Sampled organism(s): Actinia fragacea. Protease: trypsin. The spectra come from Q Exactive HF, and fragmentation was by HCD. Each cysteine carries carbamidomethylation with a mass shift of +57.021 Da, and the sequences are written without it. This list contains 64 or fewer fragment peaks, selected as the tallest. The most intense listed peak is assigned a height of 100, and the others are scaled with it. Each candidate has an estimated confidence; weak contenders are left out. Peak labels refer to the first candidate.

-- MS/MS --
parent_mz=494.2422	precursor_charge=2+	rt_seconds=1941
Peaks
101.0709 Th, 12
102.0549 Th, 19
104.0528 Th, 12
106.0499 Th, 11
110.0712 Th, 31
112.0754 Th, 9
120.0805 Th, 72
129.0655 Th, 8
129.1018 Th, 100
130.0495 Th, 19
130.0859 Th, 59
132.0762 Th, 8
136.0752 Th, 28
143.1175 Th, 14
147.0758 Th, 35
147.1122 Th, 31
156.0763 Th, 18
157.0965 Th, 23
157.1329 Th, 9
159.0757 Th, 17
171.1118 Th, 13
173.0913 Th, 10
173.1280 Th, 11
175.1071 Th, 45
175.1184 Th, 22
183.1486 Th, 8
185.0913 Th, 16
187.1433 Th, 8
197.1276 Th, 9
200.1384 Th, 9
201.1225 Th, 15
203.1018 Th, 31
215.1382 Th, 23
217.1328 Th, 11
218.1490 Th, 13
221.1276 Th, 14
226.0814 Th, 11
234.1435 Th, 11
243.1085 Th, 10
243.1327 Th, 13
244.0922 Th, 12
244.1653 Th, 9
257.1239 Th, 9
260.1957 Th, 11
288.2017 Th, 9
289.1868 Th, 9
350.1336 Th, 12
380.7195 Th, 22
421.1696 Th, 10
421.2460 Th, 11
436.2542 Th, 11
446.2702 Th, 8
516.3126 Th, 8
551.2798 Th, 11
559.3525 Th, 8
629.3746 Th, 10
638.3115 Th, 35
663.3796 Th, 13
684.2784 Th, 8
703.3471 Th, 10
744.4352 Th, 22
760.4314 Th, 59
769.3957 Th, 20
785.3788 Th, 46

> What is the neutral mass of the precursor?
The m/z less the proton mass (1.00728), all multiplied by 2, is 986.470 Da.

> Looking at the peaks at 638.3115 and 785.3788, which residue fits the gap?
The two peaks differ by 147.0673; this matches phenylalanine (F), residue mass 147.0684.

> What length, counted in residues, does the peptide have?
9 residues long.

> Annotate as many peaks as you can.
y1: 147.1122
y2: 218.1490
y3: 289.1868
y4: 436.2542
y5: 551.2798
y6: 638.3115
y7: 785.3788
b2: 203.1018
y1-H2O: 129.1018
y1-NH3: 130.0859
y2-H2O: 200.1384
y2-NH3: 201.1225
b2-H2O: 185.0913
a2: 175.1071
int FSD: 350.1336
int SDFA: 421.1696
imm F: 120.0805

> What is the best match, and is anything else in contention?
TTFSDFAAK
Assignment confidence: secure